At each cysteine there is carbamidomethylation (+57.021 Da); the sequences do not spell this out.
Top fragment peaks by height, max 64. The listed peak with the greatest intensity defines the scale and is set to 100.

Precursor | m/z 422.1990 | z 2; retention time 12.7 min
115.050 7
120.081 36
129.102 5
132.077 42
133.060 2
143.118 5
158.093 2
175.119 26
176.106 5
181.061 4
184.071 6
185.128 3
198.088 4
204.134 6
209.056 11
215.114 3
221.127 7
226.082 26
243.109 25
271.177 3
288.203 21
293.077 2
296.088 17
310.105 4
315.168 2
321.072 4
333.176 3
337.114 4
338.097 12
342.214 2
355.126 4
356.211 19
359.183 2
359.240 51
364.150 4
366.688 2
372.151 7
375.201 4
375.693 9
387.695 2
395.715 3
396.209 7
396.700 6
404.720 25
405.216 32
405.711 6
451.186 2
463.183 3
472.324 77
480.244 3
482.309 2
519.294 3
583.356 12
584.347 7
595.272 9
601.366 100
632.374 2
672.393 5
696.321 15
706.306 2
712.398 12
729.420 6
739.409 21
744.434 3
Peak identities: y2 at 204.13; y3 at 333.18; y4 at 480.24; y5 at 595.27; y6 at 696.32; b3 at 364.15; y1-H2O at 129.10; y3-H2O at 315.17; a2 at 221.13; imm. F at 120.08
Match: FTDFEGK (fairly high)
Formula: C39H54N8O13; Calculated monoisotopic mass: 842.3810 Da; Precursor error: +2.9 ppm; Explained intensity: 12%; Backbone bonds with an ion: 5 of 6; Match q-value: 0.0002
Likely interfering peptide: NQELALR (2+, m/z 422.24): y1 at 175.12; b2 at 243.11; y2 at 288.20; y3 at 359.24; b3 at 372.15; y4 at 472.32; y5 at 601.37; y6 at 729.42

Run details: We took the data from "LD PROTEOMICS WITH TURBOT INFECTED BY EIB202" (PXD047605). The sample originates from Scophthalmus maximus. Recorded for this sample: material: liver lipid droplets; time: 48 hours post-injection; treatment: PBS injection (control). The digesting enzyme was trypsin. The fragmentation method was HCD, and the measurements were made on Q Exactive HF.